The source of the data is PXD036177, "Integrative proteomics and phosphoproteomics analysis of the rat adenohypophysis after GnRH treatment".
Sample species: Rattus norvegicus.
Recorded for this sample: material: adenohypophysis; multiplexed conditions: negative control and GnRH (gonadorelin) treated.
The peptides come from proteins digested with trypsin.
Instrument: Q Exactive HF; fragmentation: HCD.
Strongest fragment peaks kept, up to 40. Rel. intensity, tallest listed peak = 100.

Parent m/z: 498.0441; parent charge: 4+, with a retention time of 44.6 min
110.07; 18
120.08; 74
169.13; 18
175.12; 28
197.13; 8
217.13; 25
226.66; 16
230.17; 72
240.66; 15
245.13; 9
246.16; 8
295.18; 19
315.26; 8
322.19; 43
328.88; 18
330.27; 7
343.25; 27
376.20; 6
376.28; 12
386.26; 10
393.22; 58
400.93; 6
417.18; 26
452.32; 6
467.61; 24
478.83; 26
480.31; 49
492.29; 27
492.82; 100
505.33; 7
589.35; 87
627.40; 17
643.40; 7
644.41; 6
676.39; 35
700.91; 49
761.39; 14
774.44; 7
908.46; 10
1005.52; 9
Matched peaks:
175.12,y1+ +R
246.16,y2+ +A
393.22,y3+ +F
492.29,y4+ +V
589.35,y5+ +P
295.18,y5++
761.39,y7+ +GD
908.46,y8+ +F
1005.52,y9+ +P
343.25,b1+ +[TMT6plex]-L
480.31,b2+ +H
240.66,b2++
492.82,b4++ +FK[TMT6plex]
328.88,b4+++
643.40,b7++ +PFG
700.91,b8++ +D
467.61,b8+++
376.20,y3-NH3+
315.26,a1+
452.32,a2+
169.13,internal-PV-CO
197.13,internal-PV
217.13,internal-PF-CO
245.13,internal-PF
417.18,internal-PFGD
505.33,internal-FK[TMT6plex]
110.07,immonium H
120.08,immonium F
230.17,cleaved tag
Rank 1: [TMT6plex]-LHFK[TMT6plex]PFGDPVFAR (0.99)
Calculated mass: 1988.1402 Da
Neutral mass: 1988.147 Da